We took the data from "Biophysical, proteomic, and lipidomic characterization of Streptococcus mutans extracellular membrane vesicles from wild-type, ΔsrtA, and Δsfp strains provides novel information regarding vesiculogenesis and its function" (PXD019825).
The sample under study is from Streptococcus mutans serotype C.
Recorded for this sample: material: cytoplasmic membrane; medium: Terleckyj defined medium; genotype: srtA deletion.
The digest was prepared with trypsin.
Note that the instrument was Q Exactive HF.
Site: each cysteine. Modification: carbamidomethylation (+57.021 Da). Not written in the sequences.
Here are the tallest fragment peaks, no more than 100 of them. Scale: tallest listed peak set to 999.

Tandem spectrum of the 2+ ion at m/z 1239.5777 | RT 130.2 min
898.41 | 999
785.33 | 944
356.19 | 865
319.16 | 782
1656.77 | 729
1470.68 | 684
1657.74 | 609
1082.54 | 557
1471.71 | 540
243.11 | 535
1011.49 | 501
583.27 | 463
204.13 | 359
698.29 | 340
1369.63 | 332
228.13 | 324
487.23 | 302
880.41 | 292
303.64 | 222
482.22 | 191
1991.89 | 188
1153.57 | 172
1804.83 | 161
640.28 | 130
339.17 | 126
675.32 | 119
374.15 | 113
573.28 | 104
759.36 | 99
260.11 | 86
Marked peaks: y2+ (204.13); b2+ (228.13); int(NQ) (243.11); int(QM) (260.11); y3+ (319.16); b3-NH3+ (339.17); b3+ (356.19); int(NQM) (374.15); y4+ (482.22); b4+ (487.23); y5+ (583.27); b6+ (675.32); y6+ (698.29); y7+ (785.33); y8-H2O+ (880.41); y8+ (898.41); y9+ (1011.49); y10+ (1082.54); y11+ (1153.57); y13+ (1369.63); y14+ (1470.68); y15+ (1656.77); y18+ (1991.89)
Peptide: LNQMSTFWTESAAILSDTYN(+0.98)GK 0.99
Formula: C109H164N26O38S; Calculated mass: 2477.1421 Da; Precursor mass error: -0.5 ppm; Intensity explained: 84%; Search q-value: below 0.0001; Order not fixed by the main ion series: L1-N2, S5-T6, E10-S11, G21-K22